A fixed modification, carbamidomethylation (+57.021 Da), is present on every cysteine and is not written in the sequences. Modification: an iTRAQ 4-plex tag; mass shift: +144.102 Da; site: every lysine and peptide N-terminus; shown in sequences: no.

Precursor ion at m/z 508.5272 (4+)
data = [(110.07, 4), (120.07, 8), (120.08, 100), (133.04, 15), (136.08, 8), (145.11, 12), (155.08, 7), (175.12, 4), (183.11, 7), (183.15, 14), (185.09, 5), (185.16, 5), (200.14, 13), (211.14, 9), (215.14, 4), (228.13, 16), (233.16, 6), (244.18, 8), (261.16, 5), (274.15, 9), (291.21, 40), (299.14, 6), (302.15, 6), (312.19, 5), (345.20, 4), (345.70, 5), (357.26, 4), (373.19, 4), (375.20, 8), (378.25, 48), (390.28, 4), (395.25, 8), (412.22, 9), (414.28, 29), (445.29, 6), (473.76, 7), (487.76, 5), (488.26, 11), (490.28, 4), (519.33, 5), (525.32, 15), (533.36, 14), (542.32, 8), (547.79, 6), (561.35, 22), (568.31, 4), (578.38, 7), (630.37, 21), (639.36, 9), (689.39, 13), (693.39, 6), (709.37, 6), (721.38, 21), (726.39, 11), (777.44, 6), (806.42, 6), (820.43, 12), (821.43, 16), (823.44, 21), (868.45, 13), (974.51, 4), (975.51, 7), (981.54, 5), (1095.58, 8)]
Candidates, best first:
#1 VLGFCFLNLPSNFSK: 0.99
Modifications: only the fixed ones
Formula: C90[13C]6H147N21[15N]2O23S
Monoisotopic mass: 2030.0903 Da
Matched intensity: 68%
Bonds covered: 14 of 14
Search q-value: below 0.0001
Source protein: Sodium/potassium-transporting ATPase subunit alpha-4 (Atp1a4, Q9WV27)
Position in protein: 562-576
Neutral mass: 2030.080 Da
Residues whose order the peaks leave open: none
Peak identities:
mz,ion
120.08,immonium F
133.04,immonium C(cam)
145.11,tag ion
183.15,internal LP-CO
185.09,internal PS
200.14,internal LN-CO
211.14,internal LP
228.13,internal LN
233.16,internal FL-CO
244.18,b1
261.16,internal FL
291.21,y1
299.14,internal PSN
357.26,b2
375.20,internal FLN
378.25,y2
412.22,y6 2+
414.28,b3
525.32,y3
533.36,a4
561.35,b4
639.36,y4
693.39,a5
709.37,y5-NH3
721.38,b5
726.39,y5
806.42,y6-NH3
823.44,y6
868.45,b6
981.54,b7
1095.58,b8

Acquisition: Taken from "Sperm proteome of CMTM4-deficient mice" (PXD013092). Sample: Mus musculus. Sample details: material: sperm; itraq mix: Cmtm4 knockout and wild type. Peptides were produced with trypsin as the protease. The instrument was Q Exactive.